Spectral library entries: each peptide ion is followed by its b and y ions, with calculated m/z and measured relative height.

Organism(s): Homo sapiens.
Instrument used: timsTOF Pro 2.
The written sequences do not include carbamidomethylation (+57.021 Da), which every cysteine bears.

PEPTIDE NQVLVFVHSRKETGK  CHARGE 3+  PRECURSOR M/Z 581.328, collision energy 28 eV
pk 700.9041 100 [y12++]
pk 750.4383 65 [y13++]
pk 701.3981 48 [b6]
pk 594.8278 44 [y10++]
pk 644.3621 31 [y11++]
pk 471.7594 26 [y8++]
pk 562.3195 25 [y5]
pk 455.2613 22 [b4]
pk 342.1772 20 [b3]
pk 814.4676 19 [y14++]
pk 942.5115 18 [y8]
pk 521.2936 16 [y9++]
pk 434.2245 13 [y4]
pk 243.1088 11 [b2]
pk 718.4206 10 [y6]

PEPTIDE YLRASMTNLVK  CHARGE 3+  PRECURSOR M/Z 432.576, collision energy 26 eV
pk 792.4284 100 [y7]
pk 566.8290 99 [y10++]
pk 510.2870 98 [y9++]
pk 473.3082 93 [y4]
pk 575.3079 88 [b10++]
pk 705.3964 86 [y6]
pk 722.3654 83 [b6]
pk 591.3250 81 [b5]
pk 574.3559 75 [y5]
pk 359.2653 75 [y3]
pk 432.2364 41 [y8++]
pk 937.4560 18 [b8]

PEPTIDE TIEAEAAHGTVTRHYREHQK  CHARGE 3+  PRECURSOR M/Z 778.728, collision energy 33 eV
pk 961.9770 100 [b17++]
pk 996.0013 98 [y17++]
pk 686.3356 88 [b7]
pk 1060.5227 78 [y18++]
pk 860.4429 77 [y14++]
pk 544.2613 77 [b5]
pk 895.9615 75 [y15++]
pk 615.2985 68 [b6]
pk 1030.5065 66 [b18++]
pk 344.1816 62 [b3]
pk 541.2729 51 [y4]
pk 860.4373 50 [y6]
pk 415.2187 32 [b4]
pk 823.3945 28 [b8]
pk 960.4828 25 [y16++]

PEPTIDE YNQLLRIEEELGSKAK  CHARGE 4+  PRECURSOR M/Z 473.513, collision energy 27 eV
pk 490.2984 100 [y5]
pk 603.3824 42 [y6]
pk 743.4354 30 [y13++]
pk 394.7243 29 [b6++]
pk 278.1135 26 [b2]
pk 580.3090 23 [b9++]
pk 302.1949 22 [y6++]
pk 901.5254 21 [b7]
pk 433.2769 20 [y4]
pk 217.1421 20 [y4++]
pk 218.1499 19 [y2]
pk 773.3990 19 [b13++]
pk 630.3513 19 [y11++]
pk 861.4677 18 [y8]
pk 686.8934 18 [y12++]
pk 406.1721 17 [b3]
pk 1159.6106 17 [b9]
pk 515.7877 17 [b8++]
pk 990.5102 17 [y9]
pk 245.6528 17 [y5++]
pk 346.2449 16 [y3]
pk 451.2664 16 [b7++]
pk 788.4413 15 [b6]
pk 366.7162 15 [y7++]
pk 807.4647 14 [y14++]
pk 552.3008 13 [y10++]
pk 1288.6532 12 [b10]
pk 1030.5680 12 [b8]
pk 864.4861 12 [y15++]
pk 519.2562 8 [b4]
pk 732.4250 6 [y7]
pk 1103.5942 2 [y10]

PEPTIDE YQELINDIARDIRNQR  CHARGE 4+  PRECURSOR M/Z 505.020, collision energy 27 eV
pk 343.7065 100 [y5++]
pk 292.1292 68 [b2]
pk 798.9501 43 [y13++]
pk 514.7891 41 [y8++]
pk 647.3399 34 [b5]
pk 417.2205 33 [y3]
pk 1331.6591 32 [b11]
pk 685.8660 28 [y11++]
pk 686.4056 25 [y5]
pk 742.4080 3 [y12++]

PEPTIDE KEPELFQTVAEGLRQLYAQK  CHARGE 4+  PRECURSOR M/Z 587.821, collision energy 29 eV
pk 744.3926 100 [b6]
pk 603.3355 83 [y10++]
pk 372.7000 69 [b6++]
pk 275.1714 63 [y2]
pk 876.4756 60 [y15++]
pk 487.2531 53 [b8++]
pk 738.9121 53 [y13++]
pk 346.2085 50 [y3]
pk 638.8541 49 [y11++]
pk 597.3243 48 [b5]
pk 973.4989 47 [b8]
pk 484.2402 46 [b4]
pk 688.3882 44 [y12++]
pk 1019.5997 25 [y8]
pk 355.1976 23 [b3]
pk 436.7292 13 [b7++]
pk 509.2718 13 [y4]
pk 802.9414 5 [y14++]

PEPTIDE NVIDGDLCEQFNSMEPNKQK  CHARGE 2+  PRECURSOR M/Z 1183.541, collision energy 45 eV
pk 499.2511 100 [b5]
pk 614.3621 85 [y5]
pk 887.3928 72 [b8]
pk 1144.4939 57 [b10]
pk 1291.5624 55 [b11]

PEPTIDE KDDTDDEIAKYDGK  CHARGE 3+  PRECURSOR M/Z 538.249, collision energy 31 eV
pk 742.8230 100 [y13++]
pk 305.6634 65 [y5++]
pk 482.2245 56 [y4]
pk 690.2577 51 [b6]
pk 1003.4214 50 [b9]
pk 819.3003 47 [b7]
pk 341.1819 45 [y6++]
pk 410.1538 41 [b7++]
pk 733.8177 41 [b13++]
pk 345.6325 40 [b6++]
pk 577.2722 39 [y10++]
pk 932.3843 39 [b8]
pk 319.1612 39 [y3]
pk 647.7935 39 [b11++]
pk 397.7240 38 [y7++]
pk 681.3566 36 [y6]
pk 685.3095 33 [y12++]
pk 575.2308 32 [b5]
pk 794.4407 31 [y7]
pk 359.1561 31 [b3]
pk 610.3195 30 [y5]
pk 1153.5371 29 [y10]
pk 519.7587 29 [y9++]
pk 627.7961 28 [y11++]
pk 923.4833 24 [y8]
pk 204.1343 22 [y2]
pk 1038.5103 15 [y9]
pk 705.3070 14 [b12++]